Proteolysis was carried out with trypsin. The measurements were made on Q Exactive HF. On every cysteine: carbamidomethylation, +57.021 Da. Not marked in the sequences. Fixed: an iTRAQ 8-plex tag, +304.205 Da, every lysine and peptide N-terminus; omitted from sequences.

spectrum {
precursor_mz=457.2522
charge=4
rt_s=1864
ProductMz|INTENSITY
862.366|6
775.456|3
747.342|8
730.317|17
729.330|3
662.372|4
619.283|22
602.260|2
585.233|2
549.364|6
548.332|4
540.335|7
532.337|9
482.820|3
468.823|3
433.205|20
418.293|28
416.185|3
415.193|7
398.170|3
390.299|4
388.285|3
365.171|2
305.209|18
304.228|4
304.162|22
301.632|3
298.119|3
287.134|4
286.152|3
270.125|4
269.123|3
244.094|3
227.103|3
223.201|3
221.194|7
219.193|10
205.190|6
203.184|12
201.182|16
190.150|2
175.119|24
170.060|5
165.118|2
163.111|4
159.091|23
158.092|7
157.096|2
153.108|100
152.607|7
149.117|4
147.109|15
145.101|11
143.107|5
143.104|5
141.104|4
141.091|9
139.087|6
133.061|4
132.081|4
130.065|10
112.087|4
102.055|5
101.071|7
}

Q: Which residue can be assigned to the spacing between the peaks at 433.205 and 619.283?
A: Difference 186.078, in line with tryptophan (W) (residue mass 186.079).

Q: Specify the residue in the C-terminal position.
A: That is arginine (R).

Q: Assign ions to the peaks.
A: 101.07 -> immonium Q | 102.06 -> immonium E | 112.09 -> immonium R-NH3 | 158.09 -> y1-NH3 | 159.09 -> immonium W | 175.12 -> y1 | 244.09 -> DQ internal | 286.15 -> y2-H2O | 287.13 -> y2-NH3 | 301.63 -> y4-NH3^2 | 304.16 -> y2 | 365.17 -> y5-H2O^2 | 390.30 -> a1 | 415.19 -> y3-H2O | 416.19 -> y3-NH3 | 418.29 -> b1 | 433.21 -> y3 | 482.82 -> b3^2 | 532.34 -> b2 | 540.34 -> b4^2 | 548.33 -> KD internal | 602.26 -> y4-NH3 | 619.28 -> y4 | 662.37 -> NKD internal | 729.33 -> y5-H2O | 730.32 -> y5-NH3 | 747.34 -> y5 | 862.37 -> y6

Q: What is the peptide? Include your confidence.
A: LNKDQWEER
Confidence: 0.99
Alternative assignments: none

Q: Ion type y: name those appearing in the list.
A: y1, y2, y3, y4, y5 and y6.

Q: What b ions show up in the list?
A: b1, b2, b3 and b4.